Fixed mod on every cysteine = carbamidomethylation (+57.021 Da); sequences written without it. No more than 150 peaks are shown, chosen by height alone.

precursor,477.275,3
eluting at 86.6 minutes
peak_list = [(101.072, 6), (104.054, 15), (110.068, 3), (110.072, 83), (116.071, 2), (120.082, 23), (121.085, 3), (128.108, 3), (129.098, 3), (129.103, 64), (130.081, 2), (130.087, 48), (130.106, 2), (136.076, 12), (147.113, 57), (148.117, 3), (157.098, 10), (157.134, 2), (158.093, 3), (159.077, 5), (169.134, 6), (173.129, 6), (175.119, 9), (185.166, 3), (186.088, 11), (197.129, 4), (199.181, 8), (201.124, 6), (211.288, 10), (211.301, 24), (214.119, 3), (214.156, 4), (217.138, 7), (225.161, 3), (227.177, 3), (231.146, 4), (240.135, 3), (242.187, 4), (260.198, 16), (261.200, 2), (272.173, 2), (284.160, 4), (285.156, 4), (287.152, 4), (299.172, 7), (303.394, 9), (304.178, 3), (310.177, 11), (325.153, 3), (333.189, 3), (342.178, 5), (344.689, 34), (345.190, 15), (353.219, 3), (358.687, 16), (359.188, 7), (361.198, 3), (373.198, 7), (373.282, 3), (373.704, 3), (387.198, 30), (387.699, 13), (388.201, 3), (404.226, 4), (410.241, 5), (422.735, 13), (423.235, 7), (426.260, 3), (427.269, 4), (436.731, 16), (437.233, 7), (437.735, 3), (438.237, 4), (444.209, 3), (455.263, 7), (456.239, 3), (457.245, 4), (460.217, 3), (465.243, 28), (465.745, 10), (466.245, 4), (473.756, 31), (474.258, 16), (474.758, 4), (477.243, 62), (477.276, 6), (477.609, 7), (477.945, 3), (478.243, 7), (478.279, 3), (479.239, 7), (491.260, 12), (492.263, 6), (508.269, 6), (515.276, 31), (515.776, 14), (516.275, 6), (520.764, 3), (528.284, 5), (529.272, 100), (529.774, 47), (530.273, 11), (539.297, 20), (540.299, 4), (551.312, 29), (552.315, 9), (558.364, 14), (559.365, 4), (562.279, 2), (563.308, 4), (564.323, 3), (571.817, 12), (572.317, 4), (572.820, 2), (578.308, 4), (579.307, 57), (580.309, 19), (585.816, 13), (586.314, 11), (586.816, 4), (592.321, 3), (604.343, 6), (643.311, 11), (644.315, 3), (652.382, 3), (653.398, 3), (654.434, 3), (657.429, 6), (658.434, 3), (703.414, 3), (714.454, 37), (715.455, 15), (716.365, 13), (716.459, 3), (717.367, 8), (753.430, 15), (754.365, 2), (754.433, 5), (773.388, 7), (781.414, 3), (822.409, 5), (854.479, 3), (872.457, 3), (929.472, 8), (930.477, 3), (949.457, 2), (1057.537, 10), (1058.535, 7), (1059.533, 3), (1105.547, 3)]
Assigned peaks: 147.113 is y1 +K, 260.198 is y2 +I, 373.282 is y3 +I, 558.364 is y5 +GQ, 657.429 is y6 +V, 714.454 is y7 +G, 426.260 is y8(2+) +H, 304.178 is b2 +FR, 361.198 is b3 +G, 508.269 is b4 +F, 579.307 is b5 +A, 716.365 is b6 +H, 358.687 is b6(2+), 773.388 is b7 +G, 387.198 is b7(2+), 872.457 is b8 +V, 436.731 is b8(2+), 929.472 is b9 +G, 465.243 is b9(2+), 1057.537 is b10 +Q, 529.272 is b10(2+), 585.816 is b11(2+) +I, 129.103 is y1-18, 130.087 is y1-17, 242.187 is y2-18, 287.152 is b2-17, 562.279 is b5-17, 456.239 is b9-18(2+), 520.764 is b10-17(2+), 551.312 is a5, 477.276 is precursor(3+), 157.098 is int(GV), 158.093 is int(GQ-28), 186.088 is int(GQ), 199.181 is int(II-28), 227.177 is int(II), 299.172 is int(GQI), 101.072 is immonium Q, 110.072 is immonium H, 120.082 is immonium F, 121.085 is immonium F 13C, 130.106 is y1-18 13C, 148.117 is y1 13C, 261.200 is y2 13C, 359.188 is b6(2+) 13C, 387.699 is b7(2+) 13C, 388.201 is b7(2+) 13C2, 437.233 is b8(2+) 13C, 437.735 is b8(2+) 13C2, 465.745 is b9(2+) 13C, 466.245 is b9(2+) 13C2, 477.609 is precursor(3+) 13C, 477.945 is precursor(3+) 13C2, 478.279 is precursor(3+) 13C3, 529.774 is b10(2+) 13C, 530.273 is b10(2+) 13C2, 552.315 is a5 13C, 559.365 is y5 13C, 580.309 is b5 13C, 586.314 is b11(2+) 13C, 586.816 is b11(2+) 13C2, 658.434 is y6 13C, 715.455 is y7 13C, 716.459 is y7 13C2, 717.367 is b6 13C, 930.477 is b9 13C, 1058.535 is b10 13C, 1059.533 is b10 13C2
Leading candidate: FRGFAHGVGQIIK [0.99]
Modified residues: none; Theoretical neutral mass: 1428.7990 Da; Explained intensity: 61%; Bonds covered: 11 of 12; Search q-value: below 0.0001; Protein: Citrate transport protein (sea, Q7KSQ0); Observed mass: 1428.803 Da
Probably mixed in: VNAGHVPGTDVGPVISAASR, 4+, precursor 476.76. Ions: 175.119 is y1, 214.119 is b2, 285.156 is b3, 333.189 is y3, 342.178 is b4, 404.226 is y4, 479.239 is b5, 491.260 is y5, 578.308 is b6, 604.343 is y6, 703.414 is y7

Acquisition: The sample material stems from Drosophila melanogaster. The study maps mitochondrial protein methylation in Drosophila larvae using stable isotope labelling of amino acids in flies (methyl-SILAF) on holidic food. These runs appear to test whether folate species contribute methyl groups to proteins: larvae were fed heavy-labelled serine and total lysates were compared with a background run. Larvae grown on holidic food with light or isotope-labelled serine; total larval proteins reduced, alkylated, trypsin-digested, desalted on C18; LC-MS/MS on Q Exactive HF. Proteins were proteolysed with trypsin. MS/MS fragmentation: HCD.